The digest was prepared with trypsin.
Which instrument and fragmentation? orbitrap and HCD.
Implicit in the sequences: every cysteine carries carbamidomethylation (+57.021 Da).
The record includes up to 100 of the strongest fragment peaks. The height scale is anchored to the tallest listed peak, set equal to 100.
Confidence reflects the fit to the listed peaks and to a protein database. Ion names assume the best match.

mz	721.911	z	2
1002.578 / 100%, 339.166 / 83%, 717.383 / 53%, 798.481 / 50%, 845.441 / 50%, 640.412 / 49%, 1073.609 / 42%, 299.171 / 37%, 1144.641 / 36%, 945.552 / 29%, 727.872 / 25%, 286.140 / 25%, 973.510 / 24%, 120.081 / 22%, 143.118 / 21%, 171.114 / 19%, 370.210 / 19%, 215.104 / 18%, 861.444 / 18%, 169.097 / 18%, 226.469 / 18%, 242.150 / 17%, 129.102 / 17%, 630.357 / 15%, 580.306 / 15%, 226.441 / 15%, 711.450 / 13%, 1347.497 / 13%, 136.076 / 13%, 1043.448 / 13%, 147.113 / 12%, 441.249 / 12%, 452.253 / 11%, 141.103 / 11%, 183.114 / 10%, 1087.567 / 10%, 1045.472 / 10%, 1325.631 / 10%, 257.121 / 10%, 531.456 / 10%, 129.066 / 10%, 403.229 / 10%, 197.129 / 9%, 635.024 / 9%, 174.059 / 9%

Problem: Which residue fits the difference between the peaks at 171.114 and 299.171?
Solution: They sit 128.057 apart, and that matches glutamine (Q) (residue mass 128.059).

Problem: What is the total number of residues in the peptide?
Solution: 15 residues in total.

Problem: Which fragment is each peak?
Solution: y6 at 640.41, y7 +A at 711.45, y8 +S at 798.48, y9 +F at 945.55, y10 +G at 1002.58, y11 +A at 1073.61, y12 +A at 1144.64, b2 +GL at 171.11, b3 +Q at 299.17, b4 +A at 370.21, b5 +A at 441.25, a2 at 143.12, internal-AG at 129.07, internal-AP-CO at 141.10, internal-AP at 169.10, internal-LQ at 242.15, imm. F at 120.08

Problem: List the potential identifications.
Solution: GLQAAGFSAPGLVVR 99%

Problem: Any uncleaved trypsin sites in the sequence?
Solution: Missed sites: 0.